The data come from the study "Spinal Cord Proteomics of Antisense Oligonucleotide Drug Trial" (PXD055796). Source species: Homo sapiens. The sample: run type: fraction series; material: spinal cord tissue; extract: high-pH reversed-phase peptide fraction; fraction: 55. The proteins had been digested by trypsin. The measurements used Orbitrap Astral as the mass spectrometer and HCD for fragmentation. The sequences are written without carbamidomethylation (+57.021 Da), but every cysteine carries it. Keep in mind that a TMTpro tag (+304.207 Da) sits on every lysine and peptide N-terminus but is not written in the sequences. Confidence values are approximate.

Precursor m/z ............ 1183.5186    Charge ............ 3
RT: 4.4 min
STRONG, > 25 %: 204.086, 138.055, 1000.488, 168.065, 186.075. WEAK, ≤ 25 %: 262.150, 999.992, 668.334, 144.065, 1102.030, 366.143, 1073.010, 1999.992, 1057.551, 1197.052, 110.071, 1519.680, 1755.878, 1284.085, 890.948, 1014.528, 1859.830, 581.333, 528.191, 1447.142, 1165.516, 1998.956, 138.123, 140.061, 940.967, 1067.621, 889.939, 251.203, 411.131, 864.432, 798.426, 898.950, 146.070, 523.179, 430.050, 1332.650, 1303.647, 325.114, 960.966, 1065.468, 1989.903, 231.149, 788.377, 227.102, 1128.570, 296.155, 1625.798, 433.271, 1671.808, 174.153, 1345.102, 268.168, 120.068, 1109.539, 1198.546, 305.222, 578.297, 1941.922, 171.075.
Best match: FENQTGFPPPDSR carrying about 1753 Da of N-glycan of unsettled composition, probability 0.90
Neutral mass: 3547.534 Da
Labelled peaks: 262.150: y(2), 668.334: y(6), 581.333: b(2), 1128.570: b(7), 1198.546: y(11)-NH3, 138.055: oxonium HexNAc fragment, 144.065: oxonium HexNAc fragment, 168.065: oxonium HexNAc-2H2O, 186.075: oxonium HexNAc-H2O, 204.086: oxonium HexNAc, 366.143: oxonium HexHexNAc, 528.191: oxonium Hex2HexNAc, 999.992: Y1++, 1073.010: Y1+Fuc++, 1998.956: Y1